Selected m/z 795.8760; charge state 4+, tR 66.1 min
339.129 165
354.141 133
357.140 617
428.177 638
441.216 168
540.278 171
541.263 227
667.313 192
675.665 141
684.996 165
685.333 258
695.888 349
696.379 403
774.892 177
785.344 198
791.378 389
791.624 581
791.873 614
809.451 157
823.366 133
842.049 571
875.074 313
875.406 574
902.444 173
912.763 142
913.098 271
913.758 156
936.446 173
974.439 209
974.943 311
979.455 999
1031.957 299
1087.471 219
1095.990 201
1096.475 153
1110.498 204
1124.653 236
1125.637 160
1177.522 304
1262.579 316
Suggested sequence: QSSAALVGLYQDGKTEMGPHMPTNPEYMK 0.90
Mods: none | Chemical formula: C137H214N36O45S3 | Calculated mass: 3179.4726 Da | Intensity explained: 76% | Bonds covered: 12 of 28 | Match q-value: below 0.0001 | Order not shown by the fragments: Q1-A4, G8-L9, G13-H20, P22-N24, P25-E26, Y27-K29
Annotated peaks: 441.216 is y3; 667.313 is y5; 979.455 is y8; 1110.498 is y9; 974.439 is y17²⁺; 1031.957 is y18²⁺; 1095.990 is y19²⁺; 1177.522 is y20²⁺; 785.344 is y20³⁺; 1262.579 is y22²⁺; 842.049 is y22³⁺; 875.074 is y23³⁺; 912.763 is y24³⁺; 936.446 is y25³⁺; 1087.471 is y19-NH3²⁺; 357.140 is b4-NH3; 428.177 is b5-NH3; 540.278 is b6-H2O; 541.263 is b6-NH3; 809.451 is b9-H2O; 791.378 is p-H2O⁴⁺; 791.624 is p-NH3⁴⁺; 791.873 is p-NH3⁴⁺+i; 875.406 is y23³⁺+i; 913.098 is y24³⁺+i; 974.943 is y17²⁺+i

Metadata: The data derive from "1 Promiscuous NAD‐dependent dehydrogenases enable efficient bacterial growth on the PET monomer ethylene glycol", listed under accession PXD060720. The sample originates from Paracoccus denitrificans SD1. Sample conditions: material: cells. enzyme=trypsin. The mass spectrometer used was Orbitrap Exploris 480, with HCD as the fragmentation method.